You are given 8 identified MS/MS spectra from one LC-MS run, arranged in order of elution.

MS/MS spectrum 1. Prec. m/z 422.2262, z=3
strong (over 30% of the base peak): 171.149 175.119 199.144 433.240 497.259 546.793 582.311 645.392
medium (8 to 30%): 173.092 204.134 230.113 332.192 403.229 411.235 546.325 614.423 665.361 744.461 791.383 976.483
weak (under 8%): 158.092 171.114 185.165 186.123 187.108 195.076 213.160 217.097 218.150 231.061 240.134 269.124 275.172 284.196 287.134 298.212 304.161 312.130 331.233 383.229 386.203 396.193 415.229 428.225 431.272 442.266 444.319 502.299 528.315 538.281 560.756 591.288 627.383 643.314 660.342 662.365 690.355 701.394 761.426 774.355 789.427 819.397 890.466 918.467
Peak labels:
175.119	y_1 +R
304.161	y_2 +E
403.229	y_3 +V
502.299	y_4 +V
665.361	y_5 +Y
411.235	y_6^2+ +R
497.259	y_8^2+ +GD
546.793	y_9^2+ +V
582.311	y_10^2+ +A
173.092	b_2 +TA
158.092	y_1-NH3
287.134	y_2-NH3
386.203	y_3-NH3
976.483	y_8-NH3
538.281	y_9-NH3^2+
171.114	internal AV
428.225	internal VGDR
ID: TAVGDRYVVER
Match confidence: very high, 99%
Cleavages seen: 9 of 10
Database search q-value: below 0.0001
Precursor neutral mass: 1263.657 Da
Another precursor seems to contribute: VVVLTGAGK, charge 2, m/z 422.27; its peaks: b_2 199.144, y_2 204.134, y_3 275.172, b_3 298.212, y_4 332.192, y_5 433.240, y_6 546.325, y_7 645.392, y_8 744.461

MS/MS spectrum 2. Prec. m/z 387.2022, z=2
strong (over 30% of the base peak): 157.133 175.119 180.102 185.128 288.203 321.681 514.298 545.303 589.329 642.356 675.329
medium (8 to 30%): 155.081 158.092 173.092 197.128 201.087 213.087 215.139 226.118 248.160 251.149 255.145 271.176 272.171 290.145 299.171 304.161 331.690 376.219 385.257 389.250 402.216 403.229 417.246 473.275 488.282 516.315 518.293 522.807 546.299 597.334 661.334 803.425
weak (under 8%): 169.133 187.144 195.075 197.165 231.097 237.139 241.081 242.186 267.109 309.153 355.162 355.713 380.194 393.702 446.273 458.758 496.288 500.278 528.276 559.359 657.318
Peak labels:
175.119	y_1 +R
288.203	y_2 +L
417.246	y_3 +E
488.282	y_4 +A
545.303	y_5 +G
642.356	y_6 +P
321.681	y_6^2+
158.092	y_1-NH3
271.176	y_2-NH3
528.276	y_5-NH3
226.118	internal PGA
355.162	internal PGAE
ID: MPGAELR
Match confidence: very high, 99%
Cleavages seen: 6 of 6
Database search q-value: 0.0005
Precursor neutral mass: 772.390 Da

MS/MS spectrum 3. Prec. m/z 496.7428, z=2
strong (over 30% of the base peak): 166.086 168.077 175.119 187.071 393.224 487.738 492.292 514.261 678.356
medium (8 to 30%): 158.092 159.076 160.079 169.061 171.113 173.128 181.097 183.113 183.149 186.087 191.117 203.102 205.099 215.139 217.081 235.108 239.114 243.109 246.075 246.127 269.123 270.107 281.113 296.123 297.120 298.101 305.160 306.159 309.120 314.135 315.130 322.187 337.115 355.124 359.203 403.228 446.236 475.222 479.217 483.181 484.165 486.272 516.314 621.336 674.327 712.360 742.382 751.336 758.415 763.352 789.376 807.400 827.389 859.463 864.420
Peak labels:
175.119	y_1 +R
322.187	y_2 +F
393.224	y_3 +A
492.292	y_4 +V
621.336	y_5 +E
678.356	y_6 +G
807.400	y_7 +E
864.420	y_8 +G
186.087	b_2 +QG
315.130	b_3 +E
305.160	y_2-NH3
168.077	b_2-H2O
169.061	b_2-NH3
297.120	b_3-H2O
298.101	b_3-NH3
355.124	b_4-NH3
483.181	b_5-H2O
484.165	b_5-NH3
158.092	a_2
487.738	p-H2O^2+
159.076	internal GE-CO
171.113	internal VA
187.071	internal GE
ID: QGEGEVAFR
Match confidence: very high, 99%
Cleavages seen: 8 of 8
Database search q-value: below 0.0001
Precursor neutral mass: 991.471 Da

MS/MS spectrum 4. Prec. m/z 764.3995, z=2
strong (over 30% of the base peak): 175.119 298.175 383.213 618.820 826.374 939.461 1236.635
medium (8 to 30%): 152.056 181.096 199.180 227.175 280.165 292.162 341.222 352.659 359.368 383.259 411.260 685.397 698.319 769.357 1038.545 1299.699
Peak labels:
175.119	y_1 +R
383.213	y_3 +AH
698.319	y_6 +EAD
769.357	y_7 +A
826.374	y_8 +G
939.461	y_9 +I
1038.545	y_10 +V
1236.635	y_12 +PT
618.820	y_12^2+
292.162	b_2 +YK
685.397	b_6-NH3
280.165	internal PTV-H2O
298.175	internal PTV
411.260	internal PTVI
ID: YKPTVIGAEADAHR
Match confidence: very high, 99%
Cleavages seen: 8 of 13
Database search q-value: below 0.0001
Precursor neutral mass: 1526.784 Da

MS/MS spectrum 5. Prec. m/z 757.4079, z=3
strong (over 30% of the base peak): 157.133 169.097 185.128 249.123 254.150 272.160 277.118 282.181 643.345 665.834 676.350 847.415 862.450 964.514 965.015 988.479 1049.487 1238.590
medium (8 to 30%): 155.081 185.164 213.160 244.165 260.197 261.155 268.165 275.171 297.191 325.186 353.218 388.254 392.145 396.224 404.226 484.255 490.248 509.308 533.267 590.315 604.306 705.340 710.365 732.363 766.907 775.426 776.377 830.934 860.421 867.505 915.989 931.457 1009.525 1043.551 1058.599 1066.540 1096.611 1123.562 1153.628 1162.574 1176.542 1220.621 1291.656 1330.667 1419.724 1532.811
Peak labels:
261.155	y_3 +GGK
1220.621	y_11
1291.656	y_12 +A
1419.724	y_14 +GA
710.365	y_14^2+
1532.811	y_15 +L
766.907	y_15^2+
830.934	y_16^2+ +Q
915.989	y_18^2+ +GL
964.514	y_19^2+ +P
1043.551	y_21^2+ +SA
185.128	b_2 +LA
272.160	b_3 +S
254.150	b_3-H2O
325.186	b_4-H2O
157.133	a_2
244.165	a_3
268.165	internal PGL
396.224	internal PGLQ
509.308	internal PGLQL
965.015	y_19^2+ 13C
ID: LASAPGLQLGAAPDRFTLTEGGK
Match confidence: very high, 99%
Cleavages seen: 10 of 22
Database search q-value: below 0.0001
Precursor neutral mass: 2269.202 Da
Another precursor seems to contribute: AQALRDVLSAAGMGAQQAETAGR, charge 3, m/z 758.05; its peaks: y_4 404.226, y_5 533.267, y_6 604.306, y_7 732.363, y_8 860.421, b_8 867.505, y_9 931.457, y_10 988.479, b_11 1096.611, b_12 1153.628, y_12 1176.542

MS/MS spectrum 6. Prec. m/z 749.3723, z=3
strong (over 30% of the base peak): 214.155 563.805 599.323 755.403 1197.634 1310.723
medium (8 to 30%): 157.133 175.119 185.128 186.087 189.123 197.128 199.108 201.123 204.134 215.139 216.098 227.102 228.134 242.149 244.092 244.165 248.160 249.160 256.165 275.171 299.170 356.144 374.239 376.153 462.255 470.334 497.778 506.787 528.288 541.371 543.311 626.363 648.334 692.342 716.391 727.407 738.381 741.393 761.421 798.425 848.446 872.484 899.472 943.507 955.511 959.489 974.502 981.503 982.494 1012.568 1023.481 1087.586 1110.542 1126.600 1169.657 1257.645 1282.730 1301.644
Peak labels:
248.160	y_2 +TK
462.255	y_4 +DV
648.334	y_5 +W
761.421	y_6 +L
1023.481	y_8 +DM[Oxidation]
626.363	b_6
755.403	b_7 +E
981.503	b_9 +PE
1110.542	b_10 +E
959.489	y_8-CH4SO
738.381	b_7-NH3
727.407	a_7
ID: LVRGEAEPEEIDM[Oxidation]LWDVTK
Match confidence: very high, 99%
Cleavages seen: 9 of 18
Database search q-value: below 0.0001
Precursor neutral mass: 2245.095 Da

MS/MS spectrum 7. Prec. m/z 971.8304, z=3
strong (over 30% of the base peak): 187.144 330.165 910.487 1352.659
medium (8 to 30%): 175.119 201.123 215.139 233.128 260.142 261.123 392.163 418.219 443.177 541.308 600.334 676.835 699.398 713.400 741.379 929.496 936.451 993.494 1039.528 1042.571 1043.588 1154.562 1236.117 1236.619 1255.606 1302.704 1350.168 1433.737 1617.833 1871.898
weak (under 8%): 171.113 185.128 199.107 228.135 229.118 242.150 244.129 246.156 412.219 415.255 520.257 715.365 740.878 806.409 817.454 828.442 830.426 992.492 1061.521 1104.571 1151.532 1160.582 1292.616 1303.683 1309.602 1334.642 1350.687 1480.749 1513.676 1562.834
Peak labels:
175.119	y_1 +R
418.219	y_3 +GW
699.398	y_6 +PAL
910.487	y_8 +PN
1039.528	y_9 +E
1154.562	y_10 +D
1255.606	y_11 +T
1352.659	y_12 +P
676.835	y_12^2+
1480.749	y_13 +K
740.878	y_13^2+
806.409	y_14^2+ +M
1871.898	y_16 +PY
936.451	y_16^2+
1236.117	y_22^2+
1350.168	y_24^2+ +DI
215.139	b_2 +TL
330.165	b_3 +D
830.426	b_8
929.496	b_9 +V
1042.571	b_10 +L
1302.704	b_12 +PY
1433.737	b_13 +M
1334.642	y_12-H2O
993.494	b_18-H2O^2+
187.144	a_2
171.113	internal IG
185.128	internal AL
199.107	internal PT
201.123	internal LD-CO
229.118	internal LD
233.128	internal PY-CO
242.150	internal ALG
244.129	internal DK
260.142	internal MK
261.123	internal PY
392.163	internal PYM
443.177	internal PTDE
520.257	internal PYMK
741.379	y_13^2+ 13C
1236.619	y_22^2+ 13C
ID: TLDIGSDKVLPYMKPTDEPNPALGWR
Match confidence: very high, 99%
Cleavages seen: 16 of 25
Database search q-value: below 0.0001
Precursor neutral mass: 2912.469 Da

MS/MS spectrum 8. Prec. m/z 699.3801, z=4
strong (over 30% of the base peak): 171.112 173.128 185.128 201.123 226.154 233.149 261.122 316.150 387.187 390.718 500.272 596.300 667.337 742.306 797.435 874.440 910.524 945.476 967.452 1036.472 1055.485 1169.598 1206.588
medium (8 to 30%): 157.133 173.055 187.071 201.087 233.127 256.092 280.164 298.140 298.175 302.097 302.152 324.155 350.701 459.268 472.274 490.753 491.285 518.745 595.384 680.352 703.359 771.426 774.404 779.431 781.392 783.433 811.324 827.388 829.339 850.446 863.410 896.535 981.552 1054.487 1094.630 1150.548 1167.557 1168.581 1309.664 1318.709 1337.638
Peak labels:
233.149	y_2 +IT
201.123	b_2 +LS
316.150	b_3 +D
500.272	b_5 +LA
797.435	b_8 +PTV
910.524	b_9 +L
981.552	b_10 +A
1094.630	b_11 +L
298.140	b_3-H2O
680.352	b_7-H2O
779.431	b_8-H2O
173.128	a_2
472.274	a_5
280.164	internal PTV-H2O
298.175	internal PTV
302.152	internal LMG
324.155	internal PPE
387.187	internal SDLA
595.384	internal PTVLAL
ID: LSDLAPTVLALMGLPKPPEMTGESLIT
Match confidence: high, 90%
Cleavages seen: 8 of 26
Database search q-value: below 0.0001
Precursor neutral mass: 2793.491 Da

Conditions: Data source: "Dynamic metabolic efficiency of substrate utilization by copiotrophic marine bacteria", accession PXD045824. Species in the dataset: Alteromonas macleodii and Ruegeria pomeroyi DSS-3. Two copiotrophic marine bacteria, Ruegeria pomeroyi DSS-3 and Alteromonas macleodii MIT1002, were grown in batch culture on glucose, acetate, or both at equal carbon equivalents. Growth, uptake, respiration and gene and protein expression were followed through the growth cycle to understand determinants of bacterial growth and carbon use efficiency. Proteomes of biological triplicates were measured by label-free LC-MS/MS. Sample details: strain: DSS-3; material: cells; medium: acetate. Proteolytic enzyme: trypsin. Acquisition was done on Orbitrap Fusion.